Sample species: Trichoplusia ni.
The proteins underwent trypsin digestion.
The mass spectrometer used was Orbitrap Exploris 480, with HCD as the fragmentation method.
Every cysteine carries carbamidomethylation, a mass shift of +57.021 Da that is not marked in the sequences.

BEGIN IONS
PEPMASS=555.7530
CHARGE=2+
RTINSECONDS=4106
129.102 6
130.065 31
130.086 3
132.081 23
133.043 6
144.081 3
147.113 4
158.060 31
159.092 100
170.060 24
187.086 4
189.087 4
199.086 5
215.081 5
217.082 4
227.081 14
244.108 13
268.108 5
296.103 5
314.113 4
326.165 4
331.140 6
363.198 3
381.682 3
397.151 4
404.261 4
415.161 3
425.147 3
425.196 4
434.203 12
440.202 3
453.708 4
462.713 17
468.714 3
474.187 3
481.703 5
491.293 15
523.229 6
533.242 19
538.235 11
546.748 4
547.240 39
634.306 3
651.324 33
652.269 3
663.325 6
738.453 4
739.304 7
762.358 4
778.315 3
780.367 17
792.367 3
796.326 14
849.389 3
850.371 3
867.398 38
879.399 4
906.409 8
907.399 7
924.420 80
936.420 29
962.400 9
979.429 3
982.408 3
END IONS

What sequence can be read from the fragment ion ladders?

A precursor at m/z 555.7530 with charge 2+ means a neutral mass of 1109.491 Da.

y ions: C-terminus first, starting mass water plus a proton (19.018):
y1 147.113: +128.095 = K
y3 404.261: +257.148 = a gap that fits E + K, or R + T (order open)
y4 491.293: +87.032 = S
y5 651.324: +160.031 = C(+57.02)
y6 780.367: +129.043 = E
y7 867.398: +87.031 = S
y8 924.420: +57.022 = G
Mass difference, last y ion to MH+: 186.08 = W

Here is the b series, read from the N-terminus and starting from a proton (1.007):
b2 244.108: +243.101 = a gap that fits D + Q, or E + N, or G + W (order open)
b3 331.140: +87.032 = S

Result: WGSECS<257.148>K, incomplete where a mass is shown.

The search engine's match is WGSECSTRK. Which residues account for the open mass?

The gap of 257.148 is TR, calculated 257.149.
Total: 1109.492 Da calculated, 1109.491 Da from the precursor.

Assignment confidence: very strong, 99%
Marked peaks: 129.102 y1-18, 130.086 y1-17, 133.043 imm. C(cam), 147.113 y1, 159.092 imm. W, 189.087 internal ST, 217.082 internal SE, 244.108 b2, 326.165 y5^2, 331.140 b3, 381.682 y6-18^2, 404.261 y3, 425.196 y7-18^2, 434.203 y7^2, 453.708 y8-18^2, 462.713 y8^2, 474.187 b8-17^2, 491.293 y4, 546.748 precursor-18^2, 547.240 precursor-17^2, 651.324 y5, 762.358 y6-18, 780.367 y6, 849.389 y7-18, 850.371 y7-17, 867.398 y7, 906.409 y8-18, 907.399 y8-17, 924.420 y8